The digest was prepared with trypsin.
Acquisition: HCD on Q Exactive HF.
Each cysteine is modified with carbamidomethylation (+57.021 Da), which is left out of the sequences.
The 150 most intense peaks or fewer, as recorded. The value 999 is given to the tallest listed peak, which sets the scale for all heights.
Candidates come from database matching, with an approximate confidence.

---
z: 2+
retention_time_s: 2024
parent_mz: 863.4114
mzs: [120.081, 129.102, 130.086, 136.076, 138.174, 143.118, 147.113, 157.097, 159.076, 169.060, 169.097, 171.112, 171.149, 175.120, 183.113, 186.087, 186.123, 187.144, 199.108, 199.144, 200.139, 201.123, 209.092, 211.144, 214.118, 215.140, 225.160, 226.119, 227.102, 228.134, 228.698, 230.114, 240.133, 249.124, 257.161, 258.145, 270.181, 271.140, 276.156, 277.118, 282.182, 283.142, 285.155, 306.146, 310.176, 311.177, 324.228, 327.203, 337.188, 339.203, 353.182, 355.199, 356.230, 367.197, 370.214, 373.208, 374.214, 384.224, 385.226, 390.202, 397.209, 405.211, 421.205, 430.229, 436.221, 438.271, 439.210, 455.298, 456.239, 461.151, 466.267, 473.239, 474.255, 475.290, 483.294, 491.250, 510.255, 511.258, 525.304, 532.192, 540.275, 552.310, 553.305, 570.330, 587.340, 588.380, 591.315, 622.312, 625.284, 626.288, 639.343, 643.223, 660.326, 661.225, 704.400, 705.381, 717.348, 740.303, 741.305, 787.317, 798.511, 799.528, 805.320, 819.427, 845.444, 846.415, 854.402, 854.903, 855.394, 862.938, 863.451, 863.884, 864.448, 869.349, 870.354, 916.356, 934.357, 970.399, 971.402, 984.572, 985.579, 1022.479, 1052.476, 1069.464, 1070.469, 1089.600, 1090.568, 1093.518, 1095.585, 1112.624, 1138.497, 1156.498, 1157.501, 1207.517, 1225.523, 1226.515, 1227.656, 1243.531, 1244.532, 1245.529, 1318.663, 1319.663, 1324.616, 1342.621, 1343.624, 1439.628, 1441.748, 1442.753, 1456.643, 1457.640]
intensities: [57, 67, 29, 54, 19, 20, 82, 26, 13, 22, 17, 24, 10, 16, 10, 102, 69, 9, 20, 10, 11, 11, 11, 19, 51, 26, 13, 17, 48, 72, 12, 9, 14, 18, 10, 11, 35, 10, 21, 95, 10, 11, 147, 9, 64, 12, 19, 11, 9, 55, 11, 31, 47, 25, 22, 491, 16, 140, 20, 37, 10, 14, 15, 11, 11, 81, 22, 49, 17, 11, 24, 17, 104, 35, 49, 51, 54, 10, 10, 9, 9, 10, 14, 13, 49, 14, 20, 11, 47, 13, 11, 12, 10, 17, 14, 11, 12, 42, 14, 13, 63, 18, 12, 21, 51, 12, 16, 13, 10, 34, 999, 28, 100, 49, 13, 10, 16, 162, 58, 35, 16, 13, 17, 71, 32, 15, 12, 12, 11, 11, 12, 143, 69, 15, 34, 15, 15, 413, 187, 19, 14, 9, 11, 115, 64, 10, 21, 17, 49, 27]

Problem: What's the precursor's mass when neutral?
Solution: 1724.808 Da, found by subtracting 1.00728 from the m/z and multiplying the difference by 2.

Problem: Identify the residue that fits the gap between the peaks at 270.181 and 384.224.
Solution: For a gap of 114.043, the match is asparagine (N), with residue mass 114.043.

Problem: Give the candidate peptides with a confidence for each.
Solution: VGLNVSSVTEDDAEYK
Estimated confidence: very strong

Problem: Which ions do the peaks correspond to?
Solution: 129.102 a2+, 130.086 y1-NH3+, 136.076 imm(Y), 143.118 internal GL-CO, 147.113 y1+, 157.097 b2+, 171.112 internal GL, 183.113 internal VT-H2O, 186.123 internal NV-CO, 200.139 internal LN-CO, 201.123 internal VT, 214.118 internal NV, 228.134 internal LN, 270.181 b3+, 285.155 internal GLN, 310.176 y2+, 311.177 y2+ M+1, 327.203 internal LNV, 356.230 a4+, 367.197 b4-NH3+, 373.208 internal VSSV, 374.214 internal VSSV M+1, 384.224 b4+, 385.226 b4+ M+1, 421.205 y3-H2O+, 455.298 a5+, 461.151 internal TEDD, 466.267 b5-NH3+, 483.294 b5+, 510.255 y4+, 511.258 y4+ M+1, 552.310 b6-H2O+, 553.305 b6-NH3+, 570.330 b6+, 625.284 y5+, 626.288 y5+ M+1, 639.343 b7-H2O+, 740.303 y6+, 741.305 y6+ M+1, 854.402 prec-H2O++, 854.903 prec-H2O++ M+1, 869.349 y7+, 870.354 y7+ M+1, 970.399 y8+, 971.402 y8+ M+1, 1069.464 y9+, 1070.469 y9+ M+1, 1138.497 y10-H2O+, 1156.498 y10+, 1157.501 y10+ M+1, 1225.523 y11-H2O+, 1243.531 y11+, 1244.532 y11+ M+1, 1245.529 y11+ M+2, 1439.628 y13-NH3+, 1456.643 y13+, 1457.640 y13+ M+1

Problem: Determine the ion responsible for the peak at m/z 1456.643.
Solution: Ion: y13+. m/z: 1456.643. Corresponds to the last 13 residues (NVSSVTEDDAEYK), charge 1+.